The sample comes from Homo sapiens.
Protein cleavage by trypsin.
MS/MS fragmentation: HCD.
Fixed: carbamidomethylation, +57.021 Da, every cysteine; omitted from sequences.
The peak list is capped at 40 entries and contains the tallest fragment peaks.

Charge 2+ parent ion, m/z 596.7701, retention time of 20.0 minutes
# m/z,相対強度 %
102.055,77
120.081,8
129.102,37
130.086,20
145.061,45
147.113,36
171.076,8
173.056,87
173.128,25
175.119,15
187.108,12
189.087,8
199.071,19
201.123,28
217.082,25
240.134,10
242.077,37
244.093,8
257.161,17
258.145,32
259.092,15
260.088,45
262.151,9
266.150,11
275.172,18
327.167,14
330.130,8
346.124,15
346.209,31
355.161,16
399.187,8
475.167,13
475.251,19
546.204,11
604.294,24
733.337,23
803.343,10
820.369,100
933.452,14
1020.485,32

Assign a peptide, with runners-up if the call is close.
(+43.01)-ESLSEEEAQK [high]

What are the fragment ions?
imm(E) 102.06 | y1-H2O+ 129.10 | y1-NH3+ 130.09 | a1+ 145.06 | y1+ 147.11 | b1+ 173.06 | int SL-CO 173.13 | int SE-CO 189.09 | int SE-H2O 199.07 | int SL 201.12 | int SE 217.08 | b2-H2O+ 242.08 | y2-H2O+ 257.16 | y2-NH3+ 258.15 | int EE 259.09 | b2+ 260.09 | y2+ 275.17 | int EEA 330.13 | int SEE 346.12 | y3+ 346.21 | b3-H2O+ 355.16 | int SEEE 475.17 | y4+ 475.25 | y5+ 604.29 | y6+ 733.34 | y7-NH3+ 803.34 | y7+ 820.37 | y8+ 933.45 | y9+ 1020.49

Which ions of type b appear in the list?
b1 and b2.

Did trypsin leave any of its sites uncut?
Missed sites: 0.